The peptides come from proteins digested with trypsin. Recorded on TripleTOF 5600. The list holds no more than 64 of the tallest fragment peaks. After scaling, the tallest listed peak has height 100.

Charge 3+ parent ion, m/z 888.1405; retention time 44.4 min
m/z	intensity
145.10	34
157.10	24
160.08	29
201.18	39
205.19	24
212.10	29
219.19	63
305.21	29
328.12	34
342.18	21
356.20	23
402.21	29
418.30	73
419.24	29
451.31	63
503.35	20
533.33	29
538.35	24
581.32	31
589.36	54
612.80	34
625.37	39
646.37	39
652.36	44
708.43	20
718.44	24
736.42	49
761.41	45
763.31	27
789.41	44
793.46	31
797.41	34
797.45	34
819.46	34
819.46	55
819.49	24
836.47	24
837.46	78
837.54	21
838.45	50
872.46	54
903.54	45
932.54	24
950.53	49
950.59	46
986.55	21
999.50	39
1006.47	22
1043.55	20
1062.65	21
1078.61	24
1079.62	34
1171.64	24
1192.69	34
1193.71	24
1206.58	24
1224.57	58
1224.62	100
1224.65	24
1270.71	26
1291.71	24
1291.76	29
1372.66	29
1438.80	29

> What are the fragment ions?
451.31 -> y1 +K[+304.2054] | 538.35 -> y2 +S | 625.37 -> y3 +S | 797.45 -> y5 +GD | 999.50 -> y7 +SD | 1224.62 -> y9 +PQ | 612.80 -> y9^2+ | 418.30 -> b1 +[+304.2054]-I | 589.36 -> b3 +GN | 736.42 -> b4 +F | 837.46 -> b5 +T | 1078.61 -> b7 +IQ | 1192.69 -> b8 +N | 1291.71 -> b9 +V | 1438.80 -> b10 +F | 1206.58 -> y9-18 | 819.46 -> b5-18 | 932.54 -> b6-18 | 342.18 -> int. QNV | 305.21 -> intact tag

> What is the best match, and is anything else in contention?
[+304.2054]-IGNFTIQNVFPQSDGDSSK[+304.2054] 90%

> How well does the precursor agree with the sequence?
That is an error of +5.1 ppm, since the calculated m/z is 888.1359.